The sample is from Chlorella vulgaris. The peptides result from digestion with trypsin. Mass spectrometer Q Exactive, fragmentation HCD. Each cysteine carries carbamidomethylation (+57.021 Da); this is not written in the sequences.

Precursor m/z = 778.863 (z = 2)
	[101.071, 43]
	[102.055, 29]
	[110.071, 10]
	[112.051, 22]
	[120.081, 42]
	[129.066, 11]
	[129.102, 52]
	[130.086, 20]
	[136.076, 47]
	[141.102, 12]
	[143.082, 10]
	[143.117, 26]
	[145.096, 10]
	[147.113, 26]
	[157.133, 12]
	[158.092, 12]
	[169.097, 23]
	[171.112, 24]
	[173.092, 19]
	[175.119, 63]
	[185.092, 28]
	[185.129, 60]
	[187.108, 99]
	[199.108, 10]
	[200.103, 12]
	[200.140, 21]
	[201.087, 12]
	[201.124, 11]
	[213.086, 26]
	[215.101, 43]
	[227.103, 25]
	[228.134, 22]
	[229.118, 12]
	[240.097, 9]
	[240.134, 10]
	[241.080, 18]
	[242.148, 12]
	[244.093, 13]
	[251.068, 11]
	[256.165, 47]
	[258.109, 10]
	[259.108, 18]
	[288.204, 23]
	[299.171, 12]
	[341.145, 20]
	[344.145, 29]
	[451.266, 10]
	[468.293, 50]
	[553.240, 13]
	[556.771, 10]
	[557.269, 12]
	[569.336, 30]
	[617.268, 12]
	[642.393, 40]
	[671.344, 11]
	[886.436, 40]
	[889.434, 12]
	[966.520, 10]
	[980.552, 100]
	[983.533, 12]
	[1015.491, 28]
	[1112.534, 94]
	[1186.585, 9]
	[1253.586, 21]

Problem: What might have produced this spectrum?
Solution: DVETPESQYGYIR
Confidence: 0.99

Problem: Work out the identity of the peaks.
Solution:
  101.071 Imm-Q
  102.055 Imm-E
  136.076 Imm-Y
  158.092 y1-NH3
  175.119 y1
  187.108 a2
  215.101 b2
  288.204 y2
  344.145 b3
  451.266 y3
  556.771 y9²⁺
  557.269 y9²⁺+i
  671.344 y5
  886.436 y7
  1015.491 y8
  1112.534 y9

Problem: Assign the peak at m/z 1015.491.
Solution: The m/z 1015.491 peak is y8, meaning the last 8 residues (ESQYGYIR), charge 1+.

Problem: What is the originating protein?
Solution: H(+)-transporting two-sector ATPase (D9Q98_010010, A0A9D4TG08), residues 4 to 16.